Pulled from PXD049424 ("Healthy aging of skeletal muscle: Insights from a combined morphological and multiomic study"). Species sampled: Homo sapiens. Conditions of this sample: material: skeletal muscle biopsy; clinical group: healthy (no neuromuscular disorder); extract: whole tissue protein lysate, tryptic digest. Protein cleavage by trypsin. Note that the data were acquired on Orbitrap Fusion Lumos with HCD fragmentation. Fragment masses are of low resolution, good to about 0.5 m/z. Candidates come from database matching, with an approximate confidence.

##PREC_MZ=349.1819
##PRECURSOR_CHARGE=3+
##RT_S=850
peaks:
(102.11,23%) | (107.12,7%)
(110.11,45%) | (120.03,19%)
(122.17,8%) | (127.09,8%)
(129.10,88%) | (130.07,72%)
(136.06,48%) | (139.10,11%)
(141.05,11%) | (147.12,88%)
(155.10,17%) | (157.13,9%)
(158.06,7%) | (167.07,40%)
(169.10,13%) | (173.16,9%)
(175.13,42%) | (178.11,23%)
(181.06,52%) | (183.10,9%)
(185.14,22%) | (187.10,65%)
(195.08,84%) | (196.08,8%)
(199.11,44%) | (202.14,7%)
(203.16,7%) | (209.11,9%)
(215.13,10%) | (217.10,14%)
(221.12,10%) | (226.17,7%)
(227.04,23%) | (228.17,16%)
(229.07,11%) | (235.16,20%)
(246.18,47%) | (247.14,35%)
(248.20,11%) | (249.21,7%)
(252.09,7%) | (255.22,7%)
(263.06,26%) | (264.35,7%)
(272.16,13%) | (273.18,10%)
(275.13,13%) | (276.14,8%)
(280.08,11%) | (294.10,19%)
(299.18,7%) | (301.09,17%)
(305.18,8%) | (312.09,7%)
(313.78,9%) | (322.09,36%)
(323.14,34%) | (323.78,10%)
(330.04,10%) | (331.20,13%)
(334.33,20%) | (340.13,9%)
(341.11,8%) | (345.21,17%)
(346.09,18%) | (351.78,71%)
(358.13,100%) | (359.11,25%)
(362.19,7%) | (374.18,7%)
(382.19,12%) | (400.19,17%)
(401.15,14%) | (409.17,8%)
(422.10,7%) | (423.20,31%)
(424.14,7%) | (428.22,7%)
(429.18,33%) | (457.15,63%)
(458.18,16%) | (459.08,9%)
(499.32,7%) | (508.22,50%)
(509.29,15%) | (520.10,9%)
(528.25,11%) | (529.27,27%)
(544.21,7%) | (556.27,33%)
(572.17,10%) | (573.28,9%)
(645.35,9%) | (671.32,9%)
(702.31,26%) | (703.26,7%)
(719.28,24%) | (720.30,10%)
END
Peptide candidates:
1. EDVGHYVVK: very strong, 99%
Intensity explained: 27%; Cleavages seen: 6 of 8; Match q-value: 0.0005; From protein: Titin (TTN, Q8WZ42); Protein positions: 23140-23148; Order not shown by the fragments: E1-V3
Fragment assignments: 102.11 a1; 110.11 H immonium; 129.10 y1-H2O; 136.06 Y immonium; 147.12 y1; 217.10 a2; 227.04 b2-H2O; 246.18 y2; 345.21 y3; 351.78 y6++; 508.22 y4; 509.29 y4 M+1; 645.35 y5; 702.31 y6; 703.26 y6 M+1